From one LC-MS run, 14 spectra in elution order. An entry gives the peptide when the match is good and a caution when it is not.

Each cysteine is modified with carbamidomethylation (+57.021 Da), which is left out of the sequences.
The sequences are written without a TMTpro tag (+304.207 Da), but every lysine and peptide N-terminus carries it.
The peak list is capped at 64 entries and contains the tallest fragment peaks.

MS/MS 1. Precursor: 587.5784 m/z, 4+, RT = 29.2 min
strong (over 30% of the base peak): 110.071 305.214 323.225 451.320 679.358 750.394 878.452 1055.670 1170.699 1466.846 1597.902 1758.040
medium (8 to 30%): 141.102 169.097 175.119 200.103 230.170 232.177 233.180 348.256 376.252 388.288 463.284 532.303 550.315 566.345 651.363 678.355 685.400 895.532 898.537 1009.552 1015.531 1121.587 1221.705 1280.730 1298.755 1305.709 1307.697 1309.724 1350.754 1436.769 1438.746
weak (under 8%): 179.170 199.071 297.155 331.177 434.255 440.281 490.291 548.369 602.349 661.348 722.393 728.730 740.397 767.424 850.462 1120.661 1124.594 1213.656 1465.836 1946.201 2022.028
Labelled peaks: 451.320 y1 +K | 566.345 y2 +D | 1055.670 y4 +GK | 1170.699 y5 +D | 1298.755 y6 +Q | 685.400 y7++ +A | 1466.846 y8 +P | 532.303 y9+++ +Q | 376.252 b1 +A | 463.284 b2 +S | 550.315 b3 +S | 679.358 b4 +E | 750.394 b5 +A | 878.452 b6 +Q | 661.348 b4-H2O | 348.256 a1 | 651.363 a4 | 850.462 a6 | 141.102 int(PA-CO) | 169.097 int(PA) | 200.103 int(AQ) | 297.155 int(AQP) | 305.214 tag ion
Plausible peptides:
1. ASSEAQPAQDGKDK picked at isotope +3 (98%)
Modified residues: only the fixed ones
Chemical formula: C81[13C]21H169N21[15N]6O34
Calculated monoisotopic mass: 2343.2852 Da
Matched intensity: 48%

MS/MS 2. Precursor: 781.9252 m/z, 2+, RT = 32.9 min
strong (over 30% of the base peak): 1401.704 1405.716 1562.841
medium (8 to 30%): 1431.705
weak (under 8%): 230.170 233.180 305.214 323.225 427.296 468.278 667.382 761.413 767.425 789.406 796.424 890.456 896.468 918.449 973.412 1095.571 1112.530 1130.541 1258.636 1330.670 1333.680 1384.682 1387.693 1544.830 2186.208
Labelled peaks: 796.424 y4 | 1095.571 y7 +GIE | 468.278 b1 +Y | 767.425 b4 +GIE | 918.449 b5 +E(+21.98) | 1112.530 b7 +HG | 890.456 a5 | 1562.841 prec | 305.214 tag ion
Plausible peptides:
1. YGIEEHGK plus a sodium ion in place of a proton (+21.982 Da), site not determined (40%)
2. something else (60%)

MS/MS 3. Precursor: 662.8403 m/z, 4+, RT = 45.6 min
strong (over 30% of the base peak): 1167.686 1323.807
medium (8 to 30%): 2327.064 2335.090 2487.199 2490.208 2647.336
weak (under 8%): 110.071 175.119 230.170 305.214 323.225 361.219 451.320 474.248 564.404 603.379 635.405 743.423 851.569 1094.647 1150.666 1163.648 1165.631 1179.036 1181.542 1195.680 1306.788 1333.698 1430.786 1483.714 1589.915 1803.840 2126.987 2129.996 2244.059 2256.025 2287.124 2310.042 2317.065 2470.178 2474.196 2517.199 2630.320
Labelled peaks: 175.119 y1 +R | 361.219 y3 +SV | 1165.631 y7 | 1803.840 y12 | 603.379 b3 +VAQ | 1483.714 b10 | 305.214 tag ion
Plausible peptides:
1. VAQLEAQCQEPCKDSVR, carrying a sodium ion in place of a proton (+21.982 Da) at an undetermined site (40%)
2. something else (60%)

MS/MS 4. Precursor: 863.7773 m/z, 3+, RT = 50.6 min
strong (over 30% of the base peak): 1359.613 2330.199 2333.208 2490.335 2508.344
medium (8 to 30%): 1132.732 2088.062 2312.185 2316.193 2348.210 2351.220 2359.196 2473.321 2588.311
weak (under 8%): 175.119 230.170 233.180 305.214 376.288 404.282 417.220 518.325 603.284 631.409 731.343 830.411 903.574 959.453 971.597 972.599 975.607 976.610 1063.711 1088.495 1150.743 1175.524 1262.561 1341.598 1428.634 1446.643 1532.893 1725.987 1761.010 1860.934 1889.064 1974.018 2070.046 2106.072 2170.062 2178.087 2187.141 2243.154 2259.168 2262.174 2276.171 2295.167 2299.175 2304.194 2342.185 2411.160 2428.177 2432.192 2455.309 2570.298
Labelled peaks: 175.119 y1 +R | 417.220 y4 +NAG | 603.284 y6 +GE | 731.343 y7 +Q | 830.411 y8 +V | 959.453 y9 +E | 1088.495 y10 +E | 1175.524 y11 +S | 1262.561 y12 +S | 1359.613 y13 +P | 404.282 b1 +V | 518.325 b2 +N | 631.409 b3 +L | 1063.711 b4 +K | 1341.598 y13-H2O | 1428.634 y14-H3PO4 | 1860.934 y15-H3PO4 | 1974.018 y16-H3PO4 | 2088.062 y17-H3PO4 | 1132.732 b5-H3PO4 | 1532.893 b9-H3PO4 | 1761.010 b11-H3PO4 | 1889.064 b12-H3PO4 | 376.288 a1 | 305.214 tag ion
Plausible peptides:
1. VNLKS(+79.97)PSSEEVQGENAGR (98%)
Modified residues: phosphorylation on S5
Chemical formula: C93[13C]14H180N27[15N]4O40P
Calculated monoisotopic mass: 2588.3093 Da
Precursor mass error: +0.3 ppm
Matched intensity: 27%

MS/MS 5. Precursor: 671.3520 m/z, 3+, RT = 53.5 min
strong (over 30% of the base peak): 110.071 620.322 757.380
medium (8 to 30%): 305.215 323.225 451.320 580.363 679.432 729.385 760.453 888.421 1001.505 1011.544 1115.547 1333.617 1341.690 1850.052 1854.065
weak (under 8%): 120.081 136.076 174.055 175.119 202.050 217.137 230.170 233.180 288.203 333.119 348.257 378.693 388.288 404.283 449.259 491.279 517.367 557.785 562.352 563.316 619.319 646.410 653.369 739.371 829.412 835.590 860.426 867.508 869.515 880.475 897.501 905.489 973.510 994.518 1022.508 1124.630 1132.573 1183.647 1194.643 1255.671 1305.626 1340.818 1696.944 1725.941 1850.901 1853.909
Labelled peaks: 451.320 y1 +K | 580.363 y2 +E | 679.432 y3 +V | 897.501 y4 +W(+31.99) | 1011.544 y5 +N | 1124.630 y6 +I | 1255.671 y7 +M | 491.279 b2 +EG | 620.322 b3 +E | 757.380 b4 +H | 888.421 b5 +M | 1001.505 b6 +I | 1115.547 b7 +N | 1333.617 b8 +W(+31.99) | 562.352 y2-H2O | 880.475 y4-NH3 | 994.518 y5-NH3 | 739.371 b4-H2O | 729.385 a4 | 860.426 a5 | 973.510 a6 | 1305.626 a8 | 333.119 int(NW(+31.99)) | 110.071 imm(H) | 305.215 tag ion
Plausible peptides:
1. EGEHMINW(+31.99)VEK (90%)
Modified residues: dioxidation on W8
Chemical formula: C76[13C]14H140N18[15N]4O27S
Calculated monoisotopic mass: 2011.0330 Da
Precursor mass error: +0.6 ppm
Matched intensity: 71%

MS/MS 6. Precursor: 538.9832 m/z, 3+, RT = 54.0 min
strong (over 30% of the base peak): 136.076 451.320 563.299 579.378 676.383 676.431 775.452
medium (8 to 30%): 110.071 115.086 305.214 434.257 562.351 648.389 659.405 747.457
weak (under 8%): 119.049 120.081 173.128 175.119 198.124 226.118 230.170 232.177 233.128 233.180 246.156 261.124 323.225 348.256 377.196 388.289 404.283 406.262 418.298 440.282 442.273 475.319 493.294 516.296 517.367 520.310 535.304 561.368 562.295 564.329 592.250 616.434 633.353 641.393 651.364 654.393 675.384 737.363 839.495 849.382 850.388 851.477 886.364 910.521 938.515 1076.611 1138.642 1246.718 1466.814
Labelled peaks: 451.320 y1 +K | 579.378 y2 +Q | 676.431 y3 +P | 839.495 y4 +Y | 434.257 b1 +E | 563.299 b2 +E | 676.383 b3 +I | 775.452 b4 +V | 938.515 b5 +Y | 561.368 y2-H2O | 562.351 y2-NH3 | 659.405 y3-NH3 | 406.262 a1 | 535.304 a2 | 648.389 a3 | 747.457 a4 | 910.521 a5 | 198.124 int(PQ-CO) | 226.118 int(PQ) | 233.128 int(YP-CO) | 261.124 int(YP) | 136.076 imm(Y) | 305.214 tag ion
Plausible peptides:
1. EEIVYPQK picked at isotope +1 (99%)
Modified residues: only the fixed ones
Chemical formula: C62[13C]14H122N12[15N]4O21
Calculated monoisotopic mass: 1612.9322 Da
Matched intensity: 83%

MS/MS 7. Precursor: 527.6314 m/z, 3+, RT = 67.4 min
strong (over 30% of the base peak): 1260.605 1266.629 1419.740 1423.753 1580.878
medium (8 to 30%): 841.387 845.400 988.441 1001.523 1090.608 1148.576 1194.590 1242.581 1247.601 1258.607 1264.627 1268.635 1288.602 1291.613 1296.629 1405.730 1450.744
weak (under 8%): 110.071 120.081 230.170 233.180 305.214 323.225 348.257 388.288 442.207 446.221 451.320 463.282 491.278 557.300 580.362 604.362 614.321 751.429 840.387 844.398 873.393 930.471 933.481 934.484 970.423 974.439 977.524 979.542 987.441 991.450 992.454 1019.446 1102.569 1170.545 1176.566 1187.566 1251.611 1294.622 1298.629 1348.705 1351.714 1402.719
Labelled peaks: 451.320 y1 +K | 580.362 y2 +E | 977.524 y5 +FLD(+21.98) | 1090.608 y6 +I | 491.278 b2 +GE | 604.362 b3 +I | 751.429 b4 +F | 1001.523 b6 +LD(+21.98) | 463.282 a2 | 1580.878 prec | 120.081 imm(F) | 305.214 tag ion
Plausible peptides:
1. GEIFLDEK with a sodium ion in place of a proton (+21.982 Da); the site is not settled (40%)
2. something else (60%)

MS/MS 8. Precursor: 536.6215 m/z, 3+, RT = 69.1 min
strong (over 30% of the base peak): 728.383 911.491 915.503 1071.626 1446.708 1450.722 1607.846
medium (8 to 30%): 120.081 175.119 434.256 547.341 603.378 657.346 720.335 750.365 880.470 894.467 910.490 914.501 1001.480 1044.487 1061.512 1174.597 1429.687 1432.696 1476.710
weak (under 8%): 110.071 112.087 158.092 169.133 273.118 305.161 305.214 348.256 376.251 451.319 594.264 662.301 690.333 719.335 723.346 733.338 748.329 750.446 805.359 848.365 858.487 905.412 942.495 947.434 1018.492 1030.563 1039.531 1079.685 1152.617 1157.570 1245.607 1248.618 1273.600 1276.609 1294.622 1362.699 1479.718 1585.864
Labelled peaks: none made
Plausible peptides: not identified

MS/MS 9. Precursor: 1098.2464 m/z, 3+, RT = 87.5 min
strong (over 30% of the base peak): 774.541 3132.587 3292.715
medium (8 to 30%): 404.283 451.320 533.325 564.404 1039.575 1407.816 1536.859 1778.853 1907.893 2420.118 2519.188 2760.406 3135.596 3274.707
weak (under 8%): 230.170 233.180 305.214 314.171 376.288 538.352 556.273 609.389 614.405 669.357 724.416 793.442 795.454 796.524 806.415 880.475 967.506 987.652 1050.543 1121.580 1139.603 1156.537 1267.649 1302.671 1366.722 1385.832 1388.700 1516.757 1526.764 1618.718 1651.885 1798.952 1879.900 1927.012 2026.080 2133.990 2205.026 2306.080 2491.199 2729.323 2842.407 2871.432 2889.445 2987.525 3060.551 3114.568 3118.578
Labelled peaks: 451.320 y1 +K | 564.404 y2 +L | 774.541 y4 +PI | 987.652 y7 +GGV | 1385.832 y11 | 1651.885 y13 +D(+21.98)E | 1798.952 y14 +F | 1927.012 y15 +Q | 2026.080 y16 +V | 2760.406 y23 | 2889.445 y24 +E | 404.283 b1 +V | 533.325 b2 +E | 793.442 b4 +PY | 880.475 b5 +S | 967.506 b6 +S | 1267.649 b9 +TAQ | 1366.722 b10 +V | 1778.853 b13 +QFD(+21.98) | 1907.893 b14 +E | 2133.990 b16 +PE | 2205.026 b17 +A | 2306.080 b18 +T | 2420.118 b20 +GG | 2519.188 b21 +V | 2729.323 b23 +PI | 2842.407 b24 +L | 2871.432 y24-H2O | 1050.543 b7-H2O | 1121.580 b8-H2O | 376.288 a1 | 1879.900 a14 | 2491.199 a21 | 3292.715 prec | 305.214 tag ion
Plausible peptides:
1. VEPYSSTAQVQFDEPEATGGVPILK with a sodium ion in place of a proton (+21.982 Da) (unlocalised) (90%)

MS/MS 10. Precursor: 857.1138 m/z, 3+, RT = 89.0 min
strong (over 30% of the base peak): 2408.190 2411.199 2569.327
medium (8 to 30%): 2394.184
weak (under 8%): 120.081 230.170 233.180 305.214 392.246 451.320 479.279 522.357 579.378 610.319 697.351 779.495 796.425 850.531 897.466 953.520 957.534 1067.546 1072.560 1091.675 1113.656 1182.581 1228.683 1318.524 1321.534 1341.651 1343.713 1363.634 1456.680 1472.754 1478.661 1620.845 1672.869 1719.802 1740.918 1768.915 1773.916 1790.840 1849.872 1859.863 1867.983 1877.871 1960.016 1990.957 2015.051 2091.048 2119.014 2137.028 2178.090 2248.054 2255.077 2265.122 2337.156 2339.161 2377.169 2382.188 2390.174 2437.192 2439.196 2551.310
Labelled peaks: 451.320 y1 +K | 579.378 y2 +Q | 779.495 y4 +SI | 850.531 y5 +A | 1091.675 y7 +LQ | 1228.683 y8 +D(+21.98) | 1343.713 y9 +D | 1472.754 y10 +E | 1672.869 y12 +SL | 1773.916 y13 +T | 1960.016 y15 +SV | 2091.048 y16 +M | 2178.090 y17 +S | 392.246 b1 +S | 479.279 b2 +S | 610.319 b3 +M | 697.351 b4 +S | 796.425 b5 +V | 897.466 b6 +T | 1341.651 b10 | 1478.661 b11 +D(+21.98) | 1719.802 b13 +LQ | 1790.840 b14 +A | 1877.871 b15 +S | 1990.957 b16 +I | 2119.014 b17 +Q | 1859.863 b15-H2O | 1849.872 a15 | 2569.327 prec | 305.214 tag ion
Plausible peptides:
1. SSMSVTSLEDDLQASIQK with a sodium ion in place of a proton (+21.982 Da) (unlocalised) (90%)

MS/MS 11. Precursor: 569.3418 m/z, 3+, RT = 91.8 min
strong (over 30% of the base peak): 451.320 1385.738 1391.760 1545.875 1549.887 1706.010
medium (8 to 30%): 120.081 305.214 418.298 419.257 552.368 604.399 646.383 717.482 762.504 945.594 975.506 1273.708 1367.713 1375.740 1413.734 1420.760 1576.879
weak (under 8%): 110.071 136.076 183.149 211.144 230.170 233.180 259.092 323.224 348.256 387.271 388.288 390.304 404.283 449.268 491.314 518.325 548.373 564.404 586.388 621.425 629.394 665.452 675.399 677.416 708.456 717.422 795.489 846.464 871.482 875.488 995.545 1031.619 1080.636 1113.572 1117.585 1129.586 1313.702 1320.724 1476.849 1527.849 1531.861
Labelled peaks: none made
Plausible peptides: unassigned

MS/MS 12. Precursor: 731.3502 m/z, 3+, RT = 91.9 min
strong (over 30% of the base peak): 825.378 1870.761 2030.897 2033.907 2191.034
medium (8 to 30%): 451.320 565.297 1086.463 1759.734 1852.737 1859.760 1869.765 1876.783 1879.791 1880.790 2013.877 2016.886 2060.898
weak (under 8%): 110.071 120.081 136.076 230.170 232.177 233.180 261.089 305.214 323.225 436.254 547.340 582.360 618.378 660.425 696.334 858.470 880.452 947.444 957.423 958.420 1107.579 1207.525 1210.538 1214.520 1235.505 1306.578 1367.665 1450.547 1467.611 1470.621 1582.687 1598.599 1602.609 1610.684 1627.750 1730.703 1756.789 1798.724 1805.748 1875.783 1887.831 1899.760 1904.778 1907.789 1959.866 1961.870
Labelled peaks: 451.320 y1 +K | 582.360 y2 +M | 858.470 y4 +FE | 1367.665 y8 | 1627.750 y10 +ME | 1756.789 y11 +E | 436.254 b1 +M | 565.297 b2 +E | 696.334 b3 +M | 825.378 b4 +E | 1235.505 b7 +ME(+21.98)Q | 1610.684 b10 +VFE | 1582.687 a10 | 120.081 imm(F) | 305.214 tag ion
Plausible peptides:
1. MEMEMEQVFEMK + a sodium ion in place of a proton (+21.982 Da) (site open) (40%)
2. something else (60%)

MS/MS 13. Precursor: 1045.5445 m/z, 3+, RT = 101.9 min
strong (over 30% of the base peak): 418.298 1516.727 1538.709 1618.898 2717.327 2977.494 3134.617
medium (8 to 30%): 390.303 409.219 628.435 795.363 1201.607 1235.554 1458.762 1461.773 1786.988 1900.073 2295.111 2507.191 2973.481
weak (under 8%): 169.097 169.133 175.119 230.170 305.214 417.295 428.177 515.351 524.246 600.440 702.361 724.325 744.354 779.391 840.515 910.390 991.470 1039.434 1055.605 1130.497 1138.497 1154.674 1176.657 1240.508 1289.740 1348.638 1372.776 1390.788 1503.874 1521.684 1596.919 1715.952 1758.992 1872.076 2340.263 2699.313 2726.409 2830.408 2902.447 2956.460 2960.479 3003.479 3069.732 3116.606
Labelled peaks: none made
Plausible peptides: unknown

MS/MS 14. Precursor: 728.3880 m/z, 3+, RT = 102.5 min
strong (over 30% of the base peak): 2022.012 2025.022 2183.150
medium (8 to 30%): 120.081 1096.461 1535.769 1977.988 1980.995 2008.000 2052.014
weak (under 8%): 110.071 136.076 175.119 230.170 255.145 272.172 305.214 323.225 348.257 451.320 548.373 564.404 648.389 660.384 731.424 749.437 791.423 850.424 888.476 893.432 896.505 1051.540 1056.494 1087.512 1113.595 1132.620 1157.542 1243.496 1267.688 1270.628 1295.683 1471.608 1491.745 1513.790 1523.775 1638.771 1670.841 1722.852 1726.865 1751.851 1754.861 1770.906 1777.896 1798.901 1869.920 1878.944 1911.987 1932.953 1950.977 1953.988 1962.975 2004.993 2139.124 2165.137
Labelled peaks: none made
Plausible peptides: not identified

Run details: Sample source (organism): Rattus norvegicus. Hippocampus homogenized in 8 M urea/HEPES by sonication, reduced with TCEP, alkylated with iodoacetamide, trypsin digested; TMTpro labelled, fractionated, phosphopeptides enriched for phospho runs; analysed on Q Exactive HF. Conditions of this sample: material: hippocampus; time: aged (70 weeks old at start); tmt mix: ethanol gavage and water gavage rats; fraction: 22. Proteins were digested with trypsin. MS used: Q Exactive HF.